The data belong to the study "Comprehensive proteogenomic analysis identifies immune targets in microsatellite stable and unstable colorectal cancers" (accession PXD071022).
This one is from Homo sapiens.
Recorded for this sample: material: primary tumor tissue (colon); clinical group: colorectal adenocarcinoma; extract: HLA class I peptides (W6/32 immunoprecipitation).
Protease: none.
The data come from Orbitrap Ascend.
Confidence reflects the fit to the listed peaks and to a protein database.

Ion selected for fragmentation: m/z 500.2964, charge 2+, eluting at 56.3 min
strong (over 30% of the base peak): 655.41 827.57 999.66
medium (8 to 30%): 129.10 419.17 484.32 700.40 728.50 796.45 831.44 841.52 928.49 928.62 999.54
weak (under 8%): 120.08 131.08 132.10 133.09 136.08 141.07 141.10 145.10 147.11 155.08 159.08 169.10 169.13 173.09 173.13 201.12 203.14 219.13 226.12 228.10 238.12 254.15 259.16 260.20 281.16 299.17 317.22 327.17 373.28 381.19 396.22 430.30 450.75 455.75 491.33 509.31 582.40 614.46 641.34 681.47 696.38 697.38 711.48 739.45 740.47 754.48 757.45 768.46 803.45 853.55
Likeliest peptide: GTSVPQGLLK
Reliability: 0.99
PTMs: none; Formula: C44H78N12O14; Error: +2.2 ppm; Bonds covered: 7 of 9; Protein match: Leucine-rich repeat-containing protein 40 (LRRC40, Q9H9A6); Residues: 24-33; Observed mass: 998.578 Da; Stretches of unproven order: G1-T2, P5-Q6
Peak labels: y1-H2O = 129.10, a2 = 131.08, b2-H2O = 141.07, y1 = 147.11, b2 = 159.08, b3-H2O = 228.10, y2 = 260.20, int. QGL = 299.17, b4-H2O = 327.17, y3 = 373.28, int. PQGL = 396.22, y4 = 430.30, int. PQGLL = 509.31, y6 = 655.41, y7 = 754.48, y8 = 841.52